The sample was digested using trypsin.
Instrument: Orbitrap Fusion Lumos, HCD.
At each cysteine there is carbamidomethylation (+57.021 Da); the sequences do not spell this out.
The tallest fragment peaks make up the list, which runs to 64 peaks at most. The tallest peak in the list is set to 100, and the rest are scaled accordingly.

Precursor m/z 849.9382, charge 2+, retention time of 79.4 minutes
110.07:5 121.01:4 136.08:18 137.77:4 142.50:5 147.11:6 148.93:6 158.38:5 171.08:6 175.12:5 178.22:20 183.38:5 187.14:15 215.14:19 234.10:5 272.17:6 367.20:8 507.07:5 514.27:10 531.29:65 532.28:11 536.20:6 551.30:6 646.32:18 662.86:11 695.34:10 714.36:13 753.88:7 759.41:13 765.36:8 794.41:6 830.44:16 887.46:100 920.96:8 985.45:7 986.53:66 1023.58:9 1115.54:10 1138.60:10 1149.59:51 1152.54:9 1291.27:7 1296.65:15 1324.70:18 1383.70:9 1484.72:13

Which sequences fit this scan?
* TLTSFYVGALDPTASR: 0.99

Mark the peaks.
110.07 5 n/a
121.01 4 n/a
136.08 18 immonium Y
137.77 4 n/a
142.50 5 n/a
147.11 6 n/a
148.93 6 n/a
158.38 5 n/a
171.08 6 n/a
175.12 5 y1
178.22 20 n/a
183.38 5 n/a
187.14 15 a2
215.14 19 b2
234.10 5 n/a
272.17 6 n/a
367.20 8 n/a
507.07 5 n/a
514.27 10 y5-17
531.29 65 y5
532.28 11 b5-18
536.20 6 n/a
551.30 6 n/a
646.32 18 y6
662.86 11 n/a
695.34 10 b6-18
714.36 13 n/a
753.88 7 n/a
759.41 13 y7
765.36 8 n/a
794.41 6 b7-18
830.44 16 y8
887.46 100 y9
920.96 8 n/a
985.45 7 n/a
986.53 66 y10
1023.58 9 n/a
1115.54 10 n/a
1138.60 10 n/a
1149.59 51 y11
1152.54 9 n/a
1291.27 7 n/a
1296.65 15 y12
1324.70 18 n/a
1383.70 9 y13
1484.72 13 y14

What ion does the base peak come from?
The ion y9 gives the peak at m/z 887.46; it corresponds to the last 9 residues (GALDPTASR), charge 1+.

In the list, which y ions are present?
y1, y5, y6, y7, y8, y9, y10, y11, y12, y13 and y14.

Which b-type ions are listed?
b2.